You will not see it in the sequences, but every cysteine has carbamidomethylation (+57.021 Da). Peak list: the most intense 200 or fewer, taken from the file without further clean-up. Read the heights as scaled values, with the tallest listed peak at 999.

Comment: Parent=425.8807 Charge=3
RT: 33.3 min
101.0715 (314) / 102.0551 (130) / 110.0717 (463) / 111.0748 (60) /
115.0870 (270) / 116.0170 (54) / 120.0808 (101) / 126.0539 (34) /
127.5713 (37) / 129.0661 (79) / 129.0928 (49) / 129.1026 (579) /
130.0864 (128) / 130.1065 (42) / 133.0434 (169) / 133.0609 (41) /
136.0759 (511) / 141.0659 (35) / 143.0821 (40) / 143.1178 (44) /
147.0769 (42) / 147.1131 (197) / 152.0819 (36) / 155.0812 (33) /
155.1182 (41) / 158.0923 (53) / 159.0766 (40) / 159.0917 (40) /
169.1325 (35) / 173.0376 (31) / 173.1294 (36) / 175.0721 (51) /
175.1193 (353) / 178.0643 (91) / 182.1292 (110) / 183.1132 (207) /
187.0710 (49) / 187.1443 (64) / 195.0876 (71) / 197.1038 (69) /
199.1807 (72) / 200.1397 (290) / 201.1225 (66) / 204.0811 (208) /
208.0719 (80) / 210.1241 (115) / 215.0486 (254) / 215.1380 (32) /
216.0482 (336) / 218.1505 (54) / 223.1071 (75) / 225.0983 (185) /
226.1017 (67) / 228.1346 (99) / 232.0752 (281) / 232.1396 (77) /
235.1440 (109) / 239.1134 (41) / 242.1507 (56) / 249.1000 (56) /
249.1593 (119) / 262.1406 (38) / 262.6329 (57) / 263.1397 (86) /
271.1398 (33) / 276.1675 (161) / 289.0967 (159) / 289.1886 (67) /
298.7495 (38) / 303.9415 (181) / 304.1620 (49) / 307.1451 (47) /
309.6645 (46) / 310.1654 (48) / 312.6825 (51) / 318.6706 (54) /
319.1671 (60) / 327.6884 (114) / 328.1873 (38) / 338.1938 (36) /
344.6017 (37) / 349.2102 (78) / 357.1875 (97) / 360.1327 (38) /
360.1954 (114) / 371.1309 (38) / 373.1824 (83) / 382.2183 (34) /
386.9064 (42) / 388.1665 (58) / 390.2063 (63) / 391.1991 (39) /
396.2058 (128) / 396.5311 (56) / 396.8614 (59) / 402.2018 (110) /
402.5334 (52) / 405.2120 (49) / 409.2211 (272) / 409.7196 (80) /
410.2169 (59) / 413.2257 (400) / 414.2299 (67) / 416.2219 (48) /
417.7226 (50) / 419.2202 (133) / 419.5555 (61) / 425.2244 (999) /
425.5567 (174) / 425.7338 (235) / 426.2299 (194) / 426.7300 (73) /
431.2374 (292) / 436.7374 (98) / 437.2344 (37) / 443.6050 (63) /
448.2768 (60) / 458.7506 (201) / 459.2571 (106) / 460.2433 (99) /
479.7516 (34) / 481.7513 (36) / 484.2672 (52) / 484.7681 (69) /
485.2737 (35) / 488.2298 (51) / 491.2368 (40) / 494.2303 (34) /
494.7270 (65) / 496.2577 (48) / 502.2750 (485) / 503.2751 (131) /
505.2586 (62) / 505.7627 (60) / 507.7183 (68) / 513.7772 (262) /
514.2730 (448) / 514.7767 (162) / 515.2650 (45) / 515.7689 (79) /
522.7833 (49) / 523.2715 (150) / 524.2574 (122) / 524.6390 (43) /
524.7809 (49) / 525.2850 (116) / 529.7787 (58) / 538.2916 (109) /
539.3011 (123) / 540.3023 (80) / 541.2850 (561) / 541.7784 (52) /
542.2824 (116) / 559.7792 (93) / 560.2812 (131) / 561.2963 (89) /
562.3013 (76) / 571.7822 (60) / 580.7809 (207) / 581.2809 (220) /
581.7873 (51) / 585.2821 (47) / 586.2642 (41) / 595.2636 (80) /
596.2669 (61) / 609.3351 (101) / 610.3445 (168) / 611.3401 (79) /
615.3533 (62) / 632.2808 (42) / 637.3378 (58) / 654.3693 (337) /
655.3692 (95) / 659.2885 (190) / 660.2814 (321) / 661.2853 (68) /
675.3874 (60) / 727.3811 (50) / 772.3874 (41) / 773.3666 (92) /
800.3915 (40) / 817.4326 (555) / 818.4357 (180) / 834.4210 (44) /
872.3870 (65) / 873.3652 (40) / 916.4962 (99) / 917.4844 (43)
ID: ACQVYIQHTR
Estimated probability: 99%
PTMs: only the fixed ones; Theoretical neutral mass: 1274.6190 Da; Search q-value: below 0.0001
Peak annotations:
y4 541.2850
y6 817.4326
imm Y 136.0759
imm H 110.0717
y8-NH3++ 514.2730
y3 413.2257
y1 175.1193
y5 654.3693
imm Q 101.0715
b2 232.0752
y6++ 409.2211
y8-H2O++ 513.7772
a2 204.0811
y7++ 458.7506
y6 isotope 818.4357
imm C(cam) 133.0434
y8-NH3++ isotope 514.7767
y2 276.1675
y4-H2O 523.2715
y4-NH3 524.2574
y5++ 327.6884
y9+++ 402.2018
y7 916.4962
y5 isotope 655.3692
y6++ isotope 409.7196
y3 isotope 414.2299
imm H isotope 111.0748
y5-NH3 637.3378
int CQV 388.1665
y4-NH3++ 262.6329
y1-NH3 158.0923
y9+++ isotope 402.5334
y8++ 522.7833
int YIQ 405.2120
int QVY 391.1991
y4-H2O++ 262.1406
b3 360.1327
y5++ isotope 328.1873

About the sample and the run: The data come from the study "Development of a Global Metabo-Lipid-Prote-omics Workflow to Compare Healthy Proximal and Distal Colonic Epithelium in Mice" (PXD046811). The biological source of the sample is Mus musculus. Experimental condition: genotype: wild type; health: healthy. The proteins underwent trypsin digestion. The fragmentation method was HCD, and the measurements were made on Q Exactive HF-X.